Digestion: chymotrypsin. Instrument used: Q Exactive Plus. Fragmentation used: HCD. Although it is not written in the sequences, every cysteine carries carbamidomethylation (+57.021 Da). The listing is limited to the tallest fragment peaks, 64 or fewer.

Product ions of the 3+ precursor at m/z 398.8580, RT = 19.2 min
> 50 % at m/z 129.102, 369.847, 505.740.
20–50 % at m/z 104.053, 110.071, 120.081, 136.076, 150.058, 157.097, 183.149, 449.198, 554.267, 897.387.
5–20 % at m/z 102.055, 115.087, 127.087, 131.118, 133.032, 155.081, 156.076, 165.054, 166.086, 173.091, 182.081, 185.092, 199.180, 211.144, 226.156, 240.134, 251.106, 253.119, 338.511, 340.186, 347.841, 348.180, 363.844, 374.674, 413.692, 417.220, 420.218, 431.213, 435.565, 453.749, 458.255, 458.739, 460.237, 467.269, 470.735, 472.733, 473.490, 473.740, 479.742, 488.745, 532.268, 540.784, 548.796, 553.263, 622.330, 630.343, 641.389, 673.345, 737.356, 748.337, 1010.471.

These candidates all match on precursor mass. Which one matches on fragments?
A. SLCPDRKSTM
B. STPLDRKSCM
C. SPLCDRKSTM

Best fit: C
Matched b and y fragment ions: 6 for A, 2 for B and 11 for C.

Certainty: confident, 99%
What each peak is: 104.053: Imm-M | 150.058: y_1 | 157.097: a_2 | 185.092: b_2 | 251.106: y_2 | 369.847: y_9+++ | 449.198: y_7++ | 472.733: b_8++ | 505.740: y_8++ | 554.267: y_9++ | 622.330: y_5 | 737.356: y_6 | 897.387: y_7 | 1010.471: y_8